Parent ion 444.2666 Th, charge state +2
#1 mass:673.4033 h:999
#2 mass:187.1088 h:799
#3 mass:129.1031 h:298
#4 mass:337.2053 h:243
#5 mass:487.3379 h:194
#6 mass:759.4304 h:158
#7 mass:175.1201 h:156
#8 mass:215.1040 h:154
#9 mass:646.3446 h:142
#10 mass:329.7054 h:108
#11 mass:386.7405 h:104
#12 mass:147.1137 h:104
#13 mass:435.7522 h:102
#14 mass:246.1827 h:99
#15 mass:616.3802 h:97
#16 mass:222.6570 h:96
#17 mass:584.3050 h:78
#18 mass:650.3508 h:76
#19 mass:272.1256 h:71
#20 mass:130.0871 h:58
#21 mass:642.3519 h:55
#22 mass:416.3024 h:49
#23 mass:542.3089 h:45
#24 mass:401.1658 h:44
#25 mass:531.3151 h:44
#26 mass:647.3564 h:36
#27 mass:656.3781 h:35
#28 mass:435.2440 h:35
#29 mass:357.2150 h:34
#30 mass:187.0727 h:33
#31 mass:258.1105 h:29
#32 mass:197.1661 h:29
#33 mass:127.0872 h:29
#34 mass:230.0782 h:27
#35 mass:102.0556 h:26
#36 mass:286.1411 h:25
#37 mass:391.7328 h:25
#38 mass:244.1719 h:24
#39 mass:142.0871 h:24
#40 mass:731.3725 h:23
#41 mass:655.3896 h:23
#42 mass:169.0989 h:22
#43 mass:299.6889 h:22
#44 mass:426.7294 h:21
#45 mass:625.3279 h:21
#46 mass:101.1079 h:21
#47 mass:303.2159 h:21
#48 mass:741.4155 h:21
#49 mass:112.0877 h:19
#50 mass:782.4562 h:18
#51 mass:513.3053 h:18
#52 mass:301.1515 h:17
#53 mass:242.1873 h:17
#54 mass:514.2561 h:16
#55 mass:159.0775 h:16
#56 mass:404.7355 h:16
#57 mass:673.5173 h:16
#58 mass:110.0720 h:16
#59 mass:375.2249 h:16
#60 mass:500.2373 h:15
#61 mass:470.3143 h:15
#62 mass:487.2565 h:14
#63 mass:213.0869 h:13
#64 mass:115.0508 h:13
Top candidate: KLDGVEVK
Est. probability: 99%
Alternative assignments: n/a
Modified residues: none | Molecular formula: C39H70N10O13 | Calculated monoisotopic mass: 886.5124 Da | Cleavages seen: 6 of 7 | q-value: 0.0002 | Protein's organism: Acididesulfobacillus acetoxydans | Observed mass: 886.519 Da | Order not fixed by the main ion series: G4-V5
Explained peaks:
#1 mass:673.4033 h:999 ion:?
#2 mass:187.1088 h:799 ion:?
#3 mass:129.1031 h:298 ion:y1-18
#4 mass:337.2053 h:243 ion:?
#5 mass:487.3379 h:194 ion:?
#6 mass:759.4304 h:158 ion:y7
#7 mass:175.1201 h:156 ion:?
#8 mass:215.1040 h:154 ion:?
#9 mass:646.3446 h:142 ion:y6
#10 mass:329.7054 h:108 ion:?
#11 mass:386.7405 h:104 ion:?
#12 mass:147.1137 h:104 ion:y1
#13 mass:435.7522 h:102 ion:prec-17^2+
#14 mass:246.1827 h:99 ion:y2
#15 mass:616.3802 h:97 ion:?
#16 mass:222.6570 h:96 ion:?
#17 mass:584.3050 h:78 ion:?
#18 mass:650.3508 h:76 ion:?
#19 mass:272.1256 h:71 ion:?
#20 mass:130.0871 h:58 ion:y1-17
#21 mass:642.3519 h:55 ion:b6
#22 mass:416.3024 h:49 ion:?
#23 mass:542.3089 h:45 ion:?
#24 mass:401.1658 h:44 ion:?
#25 mass:531.3151 h:44 ion:y5
#26 mass:647.3564 h:36 ion:?
#27 mass:656.3781 h:35 ion:?
#28 mass:435.2440 h:35 ion:?
#29 mass:357.2150 h:34 ion:b3
#30 mass:187.0727 h:33 ion:?
#31 mass:258.1105 h:29 ion:?
#32 mass:197.1661 h:29 ion:?
#33 mass:127.0872 h:29 ion:?
#34 mass:230.0782 h:27 ion:?
#35 mass:102.0556 h:26 ion:Imm-E
#36 mass:286.1411 h:25 ion:?
#37 mass:391.7328 h:25 ion:?
#38 mass:244.1719 h:24 ion:?
#39 mass:142.0871 h:24 ion:?
#40 mass:731.3725 h:23 ion:?
#41 mass:655.3896 h:23 ion:?
#42 mass:169.0989 h:22 ion:?
#43 mass:299.6889 h:22 ion:?
#44 mass:426.7294 h:21 ion:?
#45 mass:625.3279 h:21 ion:b6-17
#46 mass:101.1079 h:21 ion:a1
#47 mass:303.2159 h:21 ion:?
#48 mass:741.4155 h:21 ion:b7
#49 mass:112.0877 h:19 ion:?
#50 mass:782.4562 h:18 ion:?
#51 mass:513.3053 h:18 ion:b5
#52 mass:301.1515 h:17 ion:?
#53 mass:242.1873 h:17 ion:b2
#54 mass:514.2561 h:16 ion:?
#55 mass:159.0775 h:16 ion:?
#56 mass:404.7355 h:16 ion:?
#57 mass:673.5173 h:16 ion:?
#58 mass:110.0720 h:16 ion:?
#59 mass:375.2249 h:16 ion:y3
#60 mass:500.2373 h:15 ion:?
#61 mass:470.3143 h:15 ion:?
#62 mass:487.2565 h:14 ion:?
#63 mass:213.0869 h:13 ion:?
#64 mass:115.0508 h:13 ion:?
Probably mixed in: DVGEALKR, charge 2, m/z 444.25; its peaks: 175.1201 = y1 | 215.1040 = b2 | 272.1256 = b3 | 303.2159 = y2 | 401.1658 = b4 | 416.3024 = y3 | 487.3379 = y4 | 616.3802 = y5 | 673.4033 = y6

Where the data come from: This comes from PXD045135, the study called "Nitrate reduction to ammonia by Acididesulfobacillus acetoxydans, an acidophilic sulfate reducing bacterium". Source organism: Acididesulfobacillus acetoxydans. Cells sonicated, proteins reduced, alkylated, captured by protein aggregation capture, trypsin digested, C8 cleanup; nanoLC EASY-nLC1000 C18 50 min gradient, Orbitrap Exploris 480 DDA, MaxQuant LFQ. Conditions of this sample: strain: DSM 29876; material: cells; medium: anoxic basal medium with glycerol and yeast extract; time: mid-exponential phase; treatment: sulfate as electron acceptor (20 mM sulfate). The sample was digested using trypsin. Instrument used: Orbitrap Exploris 480. Fragmentation used: HCD.